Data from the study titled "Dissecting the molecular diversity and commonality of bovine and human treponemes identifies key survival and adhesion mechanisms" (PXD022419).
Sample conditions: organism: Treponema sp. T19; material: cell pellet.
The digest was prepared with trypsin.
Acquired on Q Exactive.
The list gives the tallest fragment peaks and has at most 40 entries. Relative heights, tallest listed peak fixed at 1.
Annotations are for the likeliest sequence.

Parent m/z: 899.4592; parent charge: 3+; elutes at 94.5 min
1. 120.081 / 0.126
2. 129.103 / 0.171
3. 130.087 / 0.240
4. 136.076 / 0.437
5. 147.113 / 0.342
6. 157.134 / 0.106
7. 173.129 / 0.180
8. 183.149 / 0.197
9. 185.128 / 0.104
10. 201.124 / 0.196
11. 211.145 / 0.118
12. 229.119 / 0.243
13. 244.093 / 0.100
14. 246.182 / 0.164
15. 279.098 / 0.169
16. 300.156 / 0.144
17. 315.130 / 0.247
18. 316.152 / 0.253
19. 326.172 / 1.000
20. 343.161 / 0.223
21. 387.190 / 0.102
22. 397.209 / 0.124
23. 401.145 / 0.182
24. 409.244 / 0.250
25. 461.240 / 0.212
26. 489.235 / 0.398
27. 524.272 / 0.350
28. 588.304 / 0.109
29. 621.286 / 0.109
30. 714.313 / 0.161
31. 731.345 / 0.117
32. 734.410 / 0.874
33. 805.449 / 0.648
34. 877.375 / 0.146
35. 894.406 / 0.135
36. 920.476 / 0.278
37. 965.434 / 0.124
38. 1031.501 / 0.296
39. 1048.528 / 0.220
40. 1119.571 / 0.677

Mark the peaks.
326.172  internal-PLD
734.410  y6+
1119.571  y10+
805.449  y7+
136.076  imm Y
489.235  internal-PLDY
524.272  y4+
147.113  y1+
1031.501  y9-NH3+
920.476  y8+
316.152  internal-SLD
409.244  y3+
315.130  internal-AQD
229.119  b2+
130.087  y1-NH3+
343.161  b3+
1048.528  y9+
183.149  internal-PL-CO
201.124  a2+
129.103  y1-H2O+
279.098  internal-DY
246.182  y2+
714.313  b7-NH3+
877.375  b8-NH3+
300.156  internal-LDA
894.406  b8+
965.434  b9+
397.209  internal-DAPL
211.145  internal-PL
731.345  b7+
588.304  internal-PLDYV
157.134  internal-AL-CO
185.128  internal-AL
387.190  internal-ASLD
244.093  internal-QD

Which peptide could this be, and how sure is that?
IDNLGM[+15.9949]AYASLDALIAQDAPLDYVK 0.99

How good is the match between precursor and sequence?
The calculated value is m/z 899.4544, and the resulting error is +5.3 ppm.